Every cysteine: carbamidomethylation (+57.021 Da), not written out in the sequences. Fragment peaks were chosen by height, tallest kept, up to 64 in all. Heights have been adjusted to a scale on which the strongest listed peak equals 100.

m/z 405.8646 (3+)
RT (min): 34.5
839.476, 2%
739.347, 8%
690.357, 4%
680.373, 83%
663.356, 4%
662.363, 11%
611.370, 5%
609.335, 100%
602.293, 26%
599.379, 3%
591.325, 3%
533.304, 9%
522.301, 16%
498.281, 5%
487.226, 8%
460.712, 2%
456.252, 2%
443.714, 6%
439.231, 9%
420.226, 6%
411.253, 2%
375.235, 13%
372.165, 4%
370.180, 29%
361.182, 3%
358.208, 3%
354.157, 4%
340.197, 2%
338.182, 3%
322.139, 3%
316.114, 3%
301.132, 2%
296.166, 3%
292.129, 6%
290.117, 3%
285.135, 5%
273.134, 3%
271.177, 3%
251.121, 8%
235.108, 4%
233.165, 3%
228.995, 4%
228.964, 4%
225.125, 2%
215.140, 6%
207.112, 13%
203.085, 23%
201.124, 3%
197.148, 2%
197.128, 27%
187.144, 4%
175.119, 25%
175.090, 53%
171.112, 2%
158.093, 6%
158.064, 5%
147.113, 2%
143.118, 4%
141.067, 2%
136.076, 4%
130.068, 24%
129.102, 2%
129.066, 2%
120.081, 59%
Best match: ELSFHYTYR - very high, 99%
Mods: none | Chemical formula: C57H78N14O16 | Mass error: -0.0 ppm | Share of listed intensity explained: 28% | Bond coverage: 7 of 8 | Measured neutral mass: 1214.572 Da | Stretches of unproven order: E1-L2
Peak annotations: 120.081 immonium F | 136.076 immonium Y | 158.093 y1-NH3 | 175.119 y1 | 215.140 a2 | 225.125 b2-H2O | 338.182 y2 | 354.157 internal SFH-H2O | 370.180 y5^2 | 372.165 internal SFH | 439.231 y3 | 443.714 y6^2 | 487.226 y7^2 | 602.293 y4 | 739.347 y5

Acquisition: Sample conditions: organism: Metallosphaera javensis; material: whole cells; treatment: none (host monoculture). Peptides were generated by digestion with trypsin. The peptide ions were fragmented by HCD; the mass spectrometer was Orbitrap Exploris 480.